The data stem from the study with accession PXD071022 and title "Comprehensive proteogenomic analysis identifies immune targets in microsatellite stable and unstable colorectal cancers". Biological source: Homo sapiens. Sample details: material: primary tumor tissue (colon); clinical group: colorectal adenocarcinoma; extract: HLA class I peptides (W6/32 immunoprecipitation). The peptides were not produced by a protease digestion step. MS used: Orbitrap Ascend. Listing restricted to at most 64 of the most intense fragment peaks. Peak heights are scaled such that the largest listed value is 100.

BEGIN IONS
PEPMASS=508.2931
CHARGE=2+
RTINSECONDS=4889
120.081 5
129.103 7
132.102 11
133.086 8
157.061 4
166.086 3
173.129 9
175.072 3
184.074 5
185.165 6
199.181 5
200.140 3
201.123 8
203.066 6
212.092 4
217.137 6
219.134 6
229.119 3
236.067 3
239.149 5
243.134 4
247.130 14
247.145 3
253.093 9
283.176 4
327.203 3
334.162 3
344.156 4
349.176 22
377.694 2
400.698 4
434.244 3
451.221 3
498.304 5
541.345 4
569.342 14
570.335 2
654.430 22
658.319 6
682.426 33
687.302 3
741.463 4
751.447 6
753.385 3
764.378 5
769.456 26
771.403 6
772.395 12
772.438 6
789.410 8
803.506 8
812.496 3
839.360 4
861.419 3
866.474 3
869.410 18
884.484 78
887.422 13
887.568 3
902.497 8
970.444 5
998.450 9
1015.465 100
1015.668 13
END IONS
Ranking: {"ILRDALSDL": "secure, 99%"}
Precursor error: +0.7 ppm; Order taken from the database: R3-D4
Peak annotations: 132.102 y1 | 199.181 a2 | 229.119 y2-H2O | 247.130 y2 | 334.162 y3 | 498.304 b4 | 541.345 a5 | 569.342 b5 | 654.430 a6 | 682.426 b6 | 741.463 a7 | 751.447 b7-H2O | 769.456 b7 | 771.403 y7-H2O | 789.410 y7 | 866.474 b8-H2O | 884.484 b8 | 902.497 y8